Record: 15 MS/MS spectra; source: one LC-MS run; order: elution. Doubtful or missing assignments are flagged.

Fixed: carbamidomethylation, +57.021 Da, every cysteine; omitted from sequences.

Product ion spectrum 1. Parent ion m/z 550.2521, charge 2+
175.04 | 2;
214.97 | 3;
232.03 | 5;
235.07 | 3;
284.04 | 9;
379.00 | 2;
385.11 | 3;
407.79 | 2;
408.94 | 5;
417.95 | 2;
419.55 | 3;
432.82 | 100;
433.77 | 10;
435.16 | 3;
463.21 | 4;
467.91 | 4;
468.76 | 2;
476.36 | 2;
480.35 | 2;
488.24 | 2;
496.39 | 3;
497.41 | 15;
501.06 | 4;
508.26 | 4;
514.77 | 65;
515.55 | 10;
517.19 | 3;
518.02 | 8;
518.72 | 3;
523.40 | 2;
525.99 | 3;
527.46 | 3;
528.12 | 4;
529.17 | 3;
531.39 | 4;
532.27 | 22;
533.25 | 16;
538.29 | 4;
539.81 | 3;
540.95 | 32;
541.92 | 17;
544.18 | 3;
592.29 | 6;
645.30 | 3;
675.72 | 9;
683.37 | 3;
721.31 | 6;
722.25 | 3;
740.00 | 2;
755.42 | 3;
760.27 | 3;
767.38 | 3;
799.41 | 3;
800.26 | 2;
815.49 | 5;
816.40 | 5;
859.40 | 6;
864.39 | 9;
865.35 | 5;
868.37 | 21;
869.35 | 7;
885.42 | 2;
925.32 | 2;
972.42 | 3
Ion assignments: 175.04 y1 +R; 232.03 y2 +G; 284.04 y6^2; 767.38 y9 +SGG; 864.39 y10 +P; 432.82 y10^2; 235.07 b2 +YA; 476.36 b5 +PSG; 435.16 y4-NH3; 540.95 p-H2O^2; 865.35 y10 isotope
Sequence: YAPSGGGGGYGR isolated at M+1 - 0.98
Formula: C47H67N15O16

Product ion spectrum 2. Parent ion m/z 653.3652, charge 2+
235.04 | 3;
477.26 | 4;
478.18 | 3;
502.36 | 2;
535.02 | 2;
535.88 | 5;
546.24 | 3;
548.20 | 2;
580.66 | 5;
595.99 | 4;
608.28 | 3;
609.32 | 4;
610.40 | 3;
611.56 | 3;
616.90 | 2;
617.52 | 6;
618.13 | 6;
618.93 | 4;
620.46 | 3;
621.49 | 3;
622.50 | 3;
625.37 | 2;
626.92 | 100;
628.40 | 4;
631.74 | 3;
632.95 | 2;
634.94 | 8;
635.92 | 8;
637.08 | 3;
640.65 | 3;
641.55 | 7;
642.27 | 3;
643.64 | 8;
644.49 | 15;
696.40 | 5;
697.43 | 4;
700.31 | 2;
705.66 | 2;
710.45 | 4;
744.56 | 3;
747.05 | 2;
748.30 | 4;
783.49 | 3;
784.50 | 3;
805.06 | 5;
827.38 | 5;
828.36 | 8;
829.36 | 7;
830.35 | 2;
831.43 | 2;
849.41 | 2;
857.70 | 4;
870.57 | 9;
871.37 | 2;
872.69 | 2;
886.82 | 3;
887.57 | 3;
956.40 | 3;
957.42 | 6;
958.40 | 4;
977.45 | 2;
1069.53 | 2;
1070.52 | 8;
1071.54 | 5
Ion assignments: 828.36 b8-H2O; 1069.53 b11-H2O; 1070.52 b11-NH3; 643.64 p-H2O^2; 1071.54 b11-NH3 isotope
Sequence: IGASFEQLAAVAK isolated at M+1 - 0.45; else LTELTLSLGGSSK - 0.10
Different peptides fit this precursor.

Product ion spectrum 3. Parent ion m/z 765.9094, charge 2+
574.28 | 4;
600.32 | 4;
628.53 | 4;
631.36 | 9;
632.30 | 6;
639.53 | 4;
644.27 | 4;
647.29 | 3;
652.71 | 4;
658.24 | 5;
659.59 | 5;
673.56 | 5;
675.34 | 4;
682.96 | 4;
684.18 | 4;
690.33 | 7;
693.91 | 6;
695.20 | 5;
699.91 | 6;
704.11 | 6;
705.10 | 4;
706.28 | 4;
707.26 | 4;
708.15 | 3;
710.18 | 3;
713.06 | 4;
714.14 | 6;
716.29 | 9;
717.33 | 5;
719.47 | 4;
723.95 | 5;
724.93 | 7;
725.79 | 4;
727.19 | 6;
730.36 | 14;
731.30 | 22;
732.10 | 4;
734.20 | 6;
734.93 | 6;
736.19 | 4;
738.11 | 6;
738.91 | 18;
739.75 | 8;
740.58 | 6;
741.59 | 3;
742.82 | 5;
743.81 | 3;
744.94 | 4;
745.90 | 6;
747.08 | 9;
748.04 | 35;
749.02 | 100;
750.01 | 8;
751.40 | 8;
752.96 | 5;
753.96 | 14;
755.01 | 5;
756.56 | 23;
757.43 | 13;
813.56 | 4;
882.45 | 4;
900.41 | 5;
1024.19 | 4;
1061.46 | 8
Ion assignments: 574.28 y6; 631.36 y7 +G; 730.36 y8 +V; 1061.46 y11 +N[+0.9840]DT; 716.29 y15^2; 900.41 b9; 882.45 b9-H2O
Sequence: VSALVN[+0.9840]DTVGTLAGGR - 0.40

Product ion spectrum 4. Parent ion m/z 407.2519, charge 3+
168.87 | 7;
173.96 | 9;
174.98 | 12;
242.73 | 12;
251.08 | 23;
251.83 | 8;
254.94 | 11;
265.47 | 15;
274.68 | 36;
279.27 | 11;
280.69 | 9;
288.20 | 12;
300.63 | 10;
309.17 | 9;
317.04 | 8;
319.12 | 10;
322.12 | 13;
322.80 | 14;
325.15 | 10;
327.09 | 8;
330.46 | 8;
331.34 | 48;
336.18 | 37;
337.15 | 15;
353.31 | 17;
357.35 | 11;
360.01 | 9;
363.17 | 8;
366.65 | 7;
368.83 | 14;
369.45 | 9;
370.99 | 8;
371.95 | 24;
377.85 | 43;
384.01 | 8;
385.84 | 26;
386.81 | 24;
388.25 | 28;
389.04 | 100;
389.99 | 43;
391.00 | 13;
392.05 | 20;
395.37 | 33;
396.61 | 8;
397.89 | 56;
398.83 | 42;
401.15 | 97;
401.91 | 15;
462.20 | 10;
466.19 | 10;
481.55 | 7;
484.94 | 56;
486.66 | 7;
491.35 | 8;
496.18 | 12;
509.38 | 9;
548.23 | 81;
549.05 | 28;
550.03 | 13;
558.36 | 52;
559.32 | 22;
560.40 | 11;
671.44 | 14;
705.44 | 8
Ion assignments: 174.98 y1 +R; 288.20 y2 +L; 548.23 y4 +M[+15.9949]L; 274.68 y4^2; 331.34 y5^2 +I; 484.94 y8^2 +PPL; 251.08 b2 +LH; 558.36 b5 +PPL; 671.44 b6 +I; 336.18 b6^2; 466.19 b8^2 +M[+15.9949]L; 327.09 b6-H2O^2; 549.05 y4 isotope; 559.32 b5 isotope
Sequence: LHPPLIM[+15.9949]LLR isolated at M+1 - 0.99
Formula: C57H99N15O12S

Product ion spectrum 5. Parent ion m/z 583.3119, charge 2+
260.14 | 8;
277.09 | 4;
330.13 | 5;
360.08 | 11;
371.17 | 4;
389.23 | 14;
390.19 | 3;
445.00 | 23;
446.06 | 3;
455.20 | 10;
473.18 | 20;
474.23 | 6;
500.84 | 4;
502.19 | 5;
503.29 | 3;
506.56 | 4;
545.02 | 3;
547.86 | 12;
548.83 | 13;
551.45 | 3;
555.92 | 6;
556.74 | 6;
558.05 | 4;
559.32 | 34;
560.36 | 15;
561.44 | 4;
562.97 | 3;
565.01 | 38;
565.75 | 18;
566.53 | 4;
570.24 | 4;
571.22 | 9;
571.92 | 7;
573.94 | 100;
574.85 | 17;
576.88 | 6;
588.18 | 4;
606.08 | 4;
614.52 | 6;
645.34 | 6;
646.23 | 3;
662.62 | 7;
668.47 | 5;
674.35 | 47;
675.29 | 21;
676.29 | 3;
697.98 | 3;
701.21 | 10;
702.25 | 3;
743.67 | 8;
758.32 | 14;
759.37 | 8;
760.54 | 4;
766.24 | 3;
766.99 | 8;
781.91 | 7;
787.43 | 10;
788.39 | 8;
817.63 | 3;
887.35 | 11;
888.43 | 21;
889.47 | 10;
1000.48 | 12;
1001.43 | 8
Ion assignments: 260.14 y2 +IK; 389.23 y3 +E; 502.19 y4 +L; 559.32 y5 +G; 674.35 y6 +D; 787.43 y7 +L; 888.43 y8 +T; 445.00 y8^2; 277.09 b2 +EF; 371.17 y3-H2O; 360.08 b3-H2O; 473.18 b4-H2O; 588.18 b5-H2O; 645.34 b6-H2O; 758.32 b7-H2O; 887.35 b8-H2O; 1000.48 b9-H2O; 573.94 p-H2O^2; 390.19 y3 isotope; 560.36 y5 isotope; 646.23 b6-H2O isotope; 675.29 y6 isotope; 759.37 b7-H2O isotope; 889.47 y8 isotope; 1001.43 b9-H2O isotope
Sequence: EFTLDGLEIK isolated at M+1 - 0.99
Formula: C53H85N11O18

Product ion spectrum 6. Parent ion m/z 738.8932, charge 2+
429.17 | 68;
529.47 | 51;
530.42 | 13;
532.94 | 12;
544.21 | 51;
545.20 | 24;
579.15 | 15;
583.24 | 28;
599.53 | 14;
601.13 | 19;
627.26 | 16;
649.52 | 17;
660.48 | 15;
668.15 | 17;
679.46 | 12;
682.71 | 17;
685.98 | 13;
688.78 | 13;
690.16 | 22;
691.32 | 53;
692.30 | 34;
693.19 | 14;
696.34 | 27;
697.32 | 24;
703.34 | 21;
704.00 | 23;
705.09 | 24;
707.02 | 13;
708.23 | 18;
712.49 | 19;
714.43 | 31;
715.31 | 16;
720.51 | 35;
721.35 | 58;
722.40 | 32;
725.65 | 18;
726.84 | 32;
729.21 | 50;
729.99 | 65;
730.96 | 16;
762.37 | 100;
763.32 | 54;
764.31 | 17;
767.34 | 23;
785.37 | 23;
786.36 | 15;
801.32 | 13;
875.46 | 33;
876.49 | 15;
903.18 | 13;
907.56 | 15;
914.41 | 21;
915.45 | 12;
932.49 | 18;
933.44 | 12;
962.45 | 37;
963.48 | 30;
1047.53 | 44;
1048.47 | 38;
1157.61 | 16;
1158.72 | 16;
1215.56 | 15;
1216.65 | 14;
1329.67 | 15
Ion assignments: 429.17 y4; 544.21 y5 +D; 691.32 y6 +F; 762.37 y7 +A; 875.46 y8 +I; 962.45 y9 +S; 714.43 b7; 785.37 b8 +A; 932.49 b9 +F; 1047.53 b10 +D; 1215.56 b12 +PA; 1329.67 b13 +N; 583.24 b6-H2O; 696.34 b7-H2O; 767.34 b8-H2O; 914.41 b9-H2O; 729.21 p-H2O^2; 545.20 y5 isotope; 715.31 b7 isotope; 763.32 y7 isotope; 786.36 b8 isotope; 876.49 y8 isotope; 915.45 b9-H2O isotope; 933.44 b9 isotope; 1216.65 b12 isotope
Sequence: TALDLSIAFDPANK isolated at M+1 - 0.99
Formula: C66H106N16O22

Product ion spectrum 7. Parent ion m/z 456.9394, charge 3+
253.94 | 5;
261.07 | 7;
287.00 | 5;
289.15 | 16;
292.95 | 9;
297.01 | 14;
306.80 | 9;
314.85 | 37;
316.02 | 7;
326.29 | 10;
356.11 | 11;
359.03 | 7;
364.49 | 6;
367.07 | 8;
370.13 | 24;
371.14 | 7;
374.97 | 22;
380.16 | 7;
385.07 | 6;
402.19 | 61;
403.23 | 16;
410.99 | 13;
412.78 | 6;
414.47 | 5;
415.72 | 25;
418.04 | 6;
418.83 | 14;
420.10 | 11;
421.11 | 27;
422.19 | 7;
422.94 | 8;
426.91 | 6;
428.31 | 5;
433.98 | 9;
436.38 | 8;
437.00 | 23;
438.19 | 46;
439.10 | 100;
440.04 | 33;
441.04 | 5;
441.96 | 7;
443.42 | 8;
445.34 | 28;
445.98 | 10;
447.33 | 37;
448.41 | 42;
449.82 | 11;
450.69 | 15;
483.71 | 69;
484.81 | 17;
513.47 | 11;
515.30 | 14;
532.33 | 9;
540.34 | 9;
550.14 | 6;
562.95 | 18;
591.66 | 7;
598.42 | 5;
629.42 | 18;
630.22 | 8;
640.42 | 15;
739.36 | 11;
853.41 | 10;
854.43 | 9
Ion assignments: 289.15 y2 +NR; 402.19 y3 +L; 515.30 y4 +L; 629.42 y5 +N; 513.47 y9^2; 562.95 y10^2 +V; 640.42 b6; 739.36 b7 +V; 370.13 b7^2; 853.41 b8 +N; 483.71 b9^2 +L; 540.34 b10^2 +L; 438.19 b4-H2O; 450.69 p-H2O^3; 403.23 y3 isotope
Sequence: NEVIALVNLLNR isolated at M+1 - 0.99
Formula: C60H106N18O18

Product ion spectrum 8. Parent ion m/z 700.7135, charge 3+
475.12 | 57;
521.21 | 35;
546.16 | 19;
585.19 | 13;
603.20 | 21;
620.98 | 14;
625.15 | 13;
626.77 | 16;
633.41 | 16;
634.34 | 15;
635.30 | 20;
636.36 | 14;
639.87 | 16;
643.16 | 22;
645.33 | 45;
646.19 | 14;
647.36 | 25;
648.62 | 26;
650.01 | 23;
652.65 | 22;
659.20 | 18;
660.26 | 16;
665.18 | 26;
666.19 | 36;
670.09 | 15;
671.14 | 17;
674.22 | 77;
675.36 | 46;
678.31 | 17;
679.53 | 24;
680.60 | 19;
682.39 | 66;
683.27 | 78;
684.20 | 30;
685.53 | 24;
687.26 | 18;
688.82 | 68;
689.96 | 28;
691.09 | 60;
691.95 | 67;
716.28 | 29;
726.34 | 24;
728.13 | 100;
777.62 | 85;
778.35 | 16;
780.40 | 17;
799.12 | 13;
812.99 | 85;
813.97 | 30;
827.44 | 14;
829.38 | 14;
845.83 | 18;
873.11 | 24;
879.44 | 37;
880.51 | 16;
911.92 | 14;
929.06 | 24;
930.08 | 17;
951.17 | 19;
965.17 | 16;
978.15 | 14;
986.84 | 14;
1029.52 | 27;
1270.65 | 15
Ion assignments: 475.12 y4; 546.16 y5 +A; 645.33 y6 +V; 716.28 y7 +A; 829.38 y8 +L; 585.19 y11^2 +VLQ; 643.16 y12^2 +D; 678.31 y13^2 +A; 929.06 y18^2; 1029.52 b10; 1270.65 b12 +LQ; 728.13 b14^2 +LA; 777.62 b15^2 +V; 812.99 b16^2 +A; 726.34 b7-H2O; 683.27 b13-H2O^2; 646.19 y6 isotope
Sequence: IEALTSEADVLQLAVAEAQK isolated at M+1 - 0.99
Formula: C91H155N23O33

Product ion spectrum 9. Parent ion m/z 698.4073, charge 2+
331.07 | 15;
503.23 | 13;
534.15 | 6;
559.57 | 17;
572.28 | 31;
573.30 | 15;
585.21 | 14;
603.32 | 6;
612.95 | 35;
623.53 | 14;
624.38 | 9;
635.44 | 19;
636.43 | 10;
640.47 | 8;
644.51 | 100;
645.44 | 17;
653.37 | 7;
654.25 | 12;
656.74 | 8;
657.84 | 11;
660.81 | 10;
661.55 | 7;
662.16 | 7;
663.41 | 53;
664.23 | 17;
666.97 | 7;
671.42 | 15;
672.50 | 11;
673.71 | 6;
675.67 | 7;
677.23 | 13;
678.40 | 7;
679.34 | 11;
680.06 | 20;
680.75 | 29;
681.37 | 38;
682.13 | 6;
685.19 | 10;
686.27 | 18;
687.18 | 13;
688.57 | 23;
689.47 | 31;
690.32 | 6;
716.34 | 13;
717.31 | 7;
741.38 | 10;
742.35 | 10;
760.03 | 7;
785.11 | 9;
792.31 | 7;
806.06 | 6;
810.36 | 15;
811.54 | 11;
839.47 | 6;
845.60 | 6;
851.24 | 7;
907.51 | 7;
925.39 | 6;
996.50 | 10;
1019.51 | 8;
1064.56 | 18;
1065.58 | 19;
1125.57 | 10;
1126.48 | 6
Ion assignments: 331.07 y3 +PSK; 654.25 y6 +PLL; 810.36 y8 +GV; 996.50 y9 +W; 640.47 y12^2 +VAL; 585.21 b5; 741.38 b7 +GV; 1064.56 b10 +PLL; 792.31 y8-H2O
Sequence: DVALWGVPLLPSK isolated at M+1 - 0.50

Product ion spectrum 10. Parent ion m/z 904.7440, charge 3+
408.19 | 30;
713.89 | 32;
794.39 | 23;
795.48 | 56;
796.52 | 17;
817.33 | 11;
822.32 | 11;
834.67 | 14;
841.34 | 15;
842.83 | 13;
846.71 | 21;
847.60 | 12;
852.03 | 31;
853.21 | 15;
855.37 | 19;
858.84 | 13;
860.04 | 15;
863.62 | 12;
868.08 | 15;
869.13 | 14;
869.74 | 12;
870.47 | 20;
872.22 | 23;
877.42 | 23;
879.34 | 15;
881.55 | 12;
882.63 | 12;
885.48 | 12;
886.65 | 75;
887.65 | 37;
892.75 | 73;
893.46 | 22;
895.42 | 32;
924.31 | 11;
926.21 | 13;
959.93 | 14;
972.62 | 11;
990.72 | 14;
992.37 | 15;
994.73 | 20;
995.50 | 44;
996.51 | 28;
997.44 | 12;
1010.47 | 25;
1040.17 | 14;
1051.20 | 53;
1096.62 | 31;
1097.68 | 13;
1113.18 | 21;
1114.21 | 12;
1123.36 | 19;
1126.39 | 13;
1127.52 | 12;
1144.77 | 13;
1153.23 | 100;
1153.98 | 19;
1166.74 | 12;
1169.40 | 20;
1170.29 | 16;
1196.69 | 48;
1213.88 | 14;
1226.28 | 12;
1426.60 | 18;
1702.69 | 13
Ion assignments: 408.19 y4; 794.39 y7 +CLL; 1010.47 y9 +SE; 1123.36 y10 +L; 1051.20 y19^2; 841.34 b8; 1426.60 b14; 713.89 b14^2; 795.48 b15^2 +Y; 1702.69 b16 +L; 852.03 b16^2; 895.42 b17^2 +S; 959.93 b18^2 +E; 1040.17 b19^2 +C; 1096.62 b20^2 +L; 1153.23 b21^2 +L; 1196.69 b22^2 +S; 992.37 y9-H2O; 842.83 b16-H2O^2; 886.65 b17-H2O^2
Sequence: VPGLEDDN[+0.9840]GQEAAEYLSECLLSSSK - 0.75

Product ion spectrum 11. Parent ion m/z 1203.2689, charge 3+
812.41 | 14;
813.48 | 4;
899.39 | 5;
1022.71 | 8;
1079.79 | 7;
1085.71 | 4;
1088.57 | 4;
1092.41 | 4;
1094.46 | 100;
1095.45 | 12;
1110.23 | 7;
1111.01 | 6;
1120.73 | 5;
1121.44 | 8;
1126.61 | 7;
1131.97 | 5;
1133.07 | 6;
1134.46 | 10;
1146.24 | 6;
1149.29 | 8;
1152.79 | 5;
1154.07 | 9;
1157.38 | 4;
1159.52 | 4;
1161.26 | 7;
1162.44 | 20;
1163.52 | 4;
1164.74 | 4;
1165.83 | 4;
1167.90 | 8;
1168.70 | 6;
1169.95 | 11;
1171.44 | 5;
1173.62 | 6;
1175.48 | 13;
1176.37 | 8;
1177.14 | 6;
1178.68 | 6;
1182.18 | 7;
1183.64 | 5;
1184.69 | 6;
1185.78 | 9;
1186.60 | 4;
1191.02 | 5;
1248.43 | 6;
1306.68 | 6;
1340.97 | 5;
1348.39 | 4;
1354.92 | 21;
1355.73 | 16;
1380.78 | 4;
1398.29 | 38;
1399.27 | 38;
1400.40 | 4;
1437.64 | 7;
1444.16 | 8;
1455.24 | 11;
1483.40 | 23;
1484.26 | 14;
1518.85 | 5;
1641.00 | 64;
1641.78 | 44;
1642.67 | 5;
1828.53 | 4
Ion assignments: 1354.92 y22^2; 1398.29 y23^2 +S; 1483.40 y25^2 +GI; 1518.85 y26^2 +A; 1641.00 y28^2 +PF; 1094.46 y28^3; 812.41 b9; 899.39 b10 +S; 1159.52 b22^2; 813.48 b9 isotope
Sequence: AAALPFAGISPDLYPTEDDLPYEEEILREPFK isolated at M+1 - 0.60

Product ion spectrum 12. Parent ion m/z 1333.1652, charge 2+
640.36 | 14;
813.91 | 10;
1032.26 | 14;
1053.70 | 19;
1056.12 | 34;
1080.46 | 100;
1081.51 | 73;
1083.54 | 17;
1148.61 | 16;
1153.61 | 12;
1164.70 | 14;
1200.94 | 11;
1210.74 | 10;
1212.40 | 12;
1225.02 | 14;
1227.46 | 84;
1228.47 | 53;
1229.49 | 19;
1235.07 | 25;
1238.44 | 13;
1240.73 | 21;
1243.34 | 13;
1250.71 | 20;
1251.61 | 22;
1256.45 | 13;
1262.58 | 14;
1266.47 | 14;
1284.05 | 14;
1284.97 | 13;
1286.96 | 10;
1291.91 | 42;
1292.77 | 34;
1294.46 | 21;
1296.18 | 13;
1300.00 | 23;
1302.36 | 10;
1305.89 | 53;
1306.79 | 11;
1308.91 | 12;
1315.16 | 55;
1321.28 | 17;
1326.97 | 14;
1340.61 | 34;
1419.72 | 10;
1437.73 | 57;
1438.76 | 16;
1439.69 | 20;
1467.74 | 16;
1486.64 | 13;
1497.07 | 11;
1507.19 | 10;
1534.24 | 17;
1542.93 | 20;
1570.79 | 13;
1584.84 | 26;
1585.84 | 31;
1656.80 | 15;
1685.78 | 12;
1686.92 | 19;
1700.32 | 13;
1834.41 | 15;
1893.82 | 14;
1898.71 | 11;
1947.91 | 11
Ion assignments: 1080.46 y9; 1227.46 y10 +F; 1340.61 y11 +I; 1439.69 y12 +V; 1570.79 y13 +M; 1685.78 y14 +D; 1056.12 y18^2; 1437.73 b13; 1584.84 b14 +F; 1419.72 b13-H2O; 1081.51 y9 isotope; 1228.47 y10 isotope; 1438.76 b13 isotope; 1585.84 b14 isotope
Sequence: LLLDVPDNVDMVIFPNYESSVER isolated at M+1 - 0.90
Formula: C119H186N28O39S

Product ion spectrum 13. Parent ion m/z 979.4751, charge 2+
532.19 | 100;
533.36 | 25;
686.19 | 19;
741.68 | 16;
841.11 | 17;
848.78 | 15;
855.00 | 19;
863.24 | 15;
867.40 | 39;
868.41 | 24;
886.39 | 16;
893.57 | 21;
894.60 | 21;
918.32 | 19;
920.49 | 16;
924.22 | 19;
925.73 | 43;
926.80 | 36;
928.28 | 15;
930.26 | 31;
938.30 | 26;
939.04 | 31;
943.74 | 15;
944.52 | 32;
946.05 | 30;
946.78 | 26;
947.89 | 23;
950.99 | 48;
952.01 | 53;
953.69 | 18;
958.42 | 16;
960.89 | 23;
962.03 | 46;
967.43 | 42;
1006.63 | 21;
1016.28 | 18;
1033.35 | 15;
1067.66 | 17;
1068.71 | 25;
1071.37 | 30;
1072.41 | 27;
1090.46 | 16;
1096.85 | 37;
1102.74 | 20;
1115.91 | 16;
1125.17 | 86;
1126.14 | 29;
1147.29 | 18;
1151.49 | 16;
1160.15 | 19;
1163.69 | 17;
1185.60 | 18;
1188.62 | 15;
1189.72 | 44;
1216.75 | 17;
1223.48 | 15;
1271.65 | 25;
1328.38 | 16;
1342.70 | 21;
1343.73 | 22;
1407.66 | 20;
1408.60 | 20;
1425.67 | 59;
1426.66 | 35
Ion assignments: 532.19 y4; 867.40 y7 +MGF; 1071.37 y9 +FG; 1271.65 y11 +SI; 1342.70 y12 +A; 943.74 y17^2; 686.19 b7; 886.39 b9 +SI; 1090.46 b11 +FG; 1425.67 b14 +MGF; 1407.66 b14-H2O; 533.36 y4 isotope; 1426.66 b14 isotope
Sequence: ASDLDIASIFGMGFPPYR isolated at M+1 - 0.40

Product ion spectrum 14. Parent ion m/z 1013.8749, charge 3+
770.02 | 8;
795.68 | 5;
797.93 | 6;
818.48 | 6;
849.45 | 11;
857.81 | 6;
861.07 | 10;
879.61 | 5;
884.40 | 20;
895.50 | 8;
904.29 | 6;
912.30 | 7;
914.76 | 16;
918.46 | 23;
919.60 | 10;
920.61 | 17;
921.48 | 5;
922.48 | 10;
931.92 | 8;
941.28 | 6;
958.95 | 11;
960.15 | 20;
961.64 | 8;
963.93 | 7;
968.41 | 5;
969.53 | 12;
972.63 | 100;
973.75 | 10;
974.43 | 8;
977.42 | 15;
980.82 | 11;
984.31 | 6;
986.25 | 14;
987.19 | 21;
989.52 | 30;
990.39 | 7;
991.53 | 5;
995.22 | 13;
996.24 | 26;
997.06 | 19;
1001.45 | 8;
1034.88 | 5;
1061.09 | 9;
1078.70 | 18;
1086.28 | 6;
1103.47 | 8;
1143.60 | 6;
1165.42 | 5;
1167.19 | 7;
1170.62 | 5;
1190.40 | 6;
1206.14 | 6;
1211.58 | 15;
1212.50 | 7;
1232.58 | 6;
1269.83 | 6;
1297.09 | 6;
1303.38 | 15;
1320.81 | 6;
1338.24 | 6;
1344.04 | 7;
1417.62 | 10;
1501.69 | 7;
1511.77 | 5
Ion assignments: 918.46 y8; 989.52 y9 +A; 914.76 y17^2; 1170.62 y22^2; 884.40 b10; 1211.58 b13 +PMV; 861.07 b18^2; 1061.09 b22^2; 972.63 y9-NH3; 960.15 b20-H2O^2; 919.60 y8 isotope; 973.75 y9-NH3 isotope; 990.39 y9 isotope; 1212.50 b13 isotope
Sequence: GELAASAVNAPMVPAEVLSELAPYVVLAEK isolated at M+1 - 0.60

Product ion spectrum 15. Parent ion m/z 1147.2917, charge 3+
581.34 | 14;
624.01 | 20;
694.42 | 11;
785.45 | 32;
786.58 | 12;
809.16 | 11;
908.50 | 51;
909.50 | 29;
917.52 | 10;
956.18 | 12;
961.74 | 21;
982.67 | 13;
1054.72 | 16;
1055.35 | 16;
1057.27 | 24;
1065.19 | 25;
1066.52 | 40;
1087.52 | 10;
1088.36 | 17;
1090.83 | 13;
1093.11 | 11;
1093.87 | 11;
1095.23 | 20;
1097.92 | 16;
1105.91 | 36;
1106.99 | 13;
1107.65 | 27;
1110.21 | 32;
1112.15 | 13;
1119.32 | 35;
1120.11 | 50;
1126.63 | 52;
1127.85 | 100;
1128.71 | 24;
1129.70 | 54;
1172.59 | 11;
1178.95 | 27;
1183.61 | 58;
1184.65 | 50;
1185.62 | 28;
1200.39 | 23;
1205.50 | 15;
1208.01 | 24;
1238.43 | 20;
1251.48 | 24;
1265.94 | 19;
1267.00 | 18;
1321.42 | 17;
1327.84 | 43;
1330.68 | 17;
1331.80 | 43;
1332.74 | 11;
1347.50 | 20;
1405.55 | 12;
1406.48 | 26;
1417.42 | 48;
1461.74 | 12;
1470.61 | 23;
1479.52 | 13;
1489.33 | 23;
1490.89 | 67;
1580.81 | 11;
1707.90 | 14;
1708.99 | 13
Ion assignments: 785.45 y7; 1126.63 y10 +PML; 1183.61 y11 +G; 1330.68 y12 +F; 1265.94 y23^2; 694.42 b7; 908.50 b9 +DV; 1707.90 b16; 1054.72 b20^2; 1127.85 b21^2 +F; 1119.32 b21-H2O^2; 786.58 y7 isotope; 909.50 b9 isotope; 1184.65 y11 isotope; 1708.99 b16 isotope
Sequence: IAPTVLVDVPLDTELMTGEIFGPMLPIITVDK isolated at M+2 - 0.90
Formula: C158H261N33O47S2

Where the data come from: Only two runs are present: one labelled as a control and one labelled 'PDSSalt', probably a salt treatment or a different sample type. Digestion of the proteins employed trypsin. Fragment ions were generated by CID. Expect fragment mass errors of up to 0.5 m/z.